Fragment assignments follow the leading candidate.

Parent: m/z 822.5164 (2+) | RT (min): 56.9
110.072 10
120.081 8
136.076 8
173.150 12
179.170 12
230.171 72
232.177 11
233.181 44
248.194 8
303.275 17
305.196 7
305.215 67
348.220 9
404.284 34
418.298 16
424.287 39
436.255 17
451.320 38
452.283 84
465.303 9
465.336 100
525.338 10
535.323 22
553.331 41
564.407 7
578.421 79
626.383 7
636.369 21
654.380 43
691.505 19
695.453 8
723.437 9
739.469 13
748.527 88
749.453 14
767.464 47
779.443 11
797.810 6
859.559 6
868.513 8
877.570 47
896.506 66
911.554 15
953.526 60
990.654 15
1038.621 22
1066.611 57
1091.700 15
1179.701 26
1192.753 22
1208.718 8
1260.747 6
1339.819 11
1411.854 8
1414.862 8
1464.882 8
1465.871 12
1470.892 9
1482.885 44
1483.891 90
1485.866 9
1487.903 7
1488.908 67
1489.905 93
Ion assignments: none
Candidate: unassigned

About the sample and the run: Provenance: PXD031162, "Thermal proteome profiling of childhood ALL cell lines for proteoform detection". This sample is of Homo sapiens origin. Cells heated 3 min at 8 temperatures (41–63 °C), freeze-thaw lysis, soluble fraction digested with Lys-C/trypsin, TMTpro 16-plex labeled (two cell lines per set), HiRIEF fractionation (pI 3-10), nanoLC C18 on Q Exactive HF, DDA top5 HCD. Sample conditions: material: cells; health: childhood B cell precursor acute lymphoblastic leukemia; extract: soluble protein after heat treatment; fraction: 56. The digest was prepared with trypsin. The fragmentation method was HCD, and the measurements were made on Q Exactive HF.